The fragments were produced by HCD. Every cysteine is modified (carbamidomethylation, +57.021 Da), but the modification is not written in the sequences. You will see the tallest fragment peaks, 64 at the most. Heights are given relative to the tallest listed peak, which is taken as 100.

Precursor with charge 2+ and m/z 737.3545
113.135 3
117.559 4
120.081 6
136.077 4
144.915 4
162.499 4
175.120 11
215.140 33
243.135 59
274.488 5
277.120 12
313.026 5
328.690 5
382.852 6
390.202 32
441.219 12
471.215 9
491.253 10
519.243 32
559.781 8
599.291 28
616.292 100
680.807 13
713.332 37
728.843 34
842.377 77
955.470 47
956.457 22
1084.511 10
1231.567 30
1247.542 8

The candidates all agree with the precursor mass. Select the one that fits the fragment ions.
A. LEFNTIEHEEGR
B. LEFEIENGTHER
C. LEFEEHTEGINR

B

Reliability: very high, 99%
Explained peaks: 120.08 (immonium F), 175.12 (y1), 215.14 (a2), 243.14 (b2), 277.12 (internal-EF), 390.20 (b3), 441.22 (y3), 491.25 (a4), 519.24 (b4), 599.29 (y5), 616.29 (y10^2), 680.81 (y11^2), 713.33 (y6), 728.84 (parent-NH3^2), 842.38 (y7), 955.47 (y8), 1084.51 (y9), 1231.57 (y10)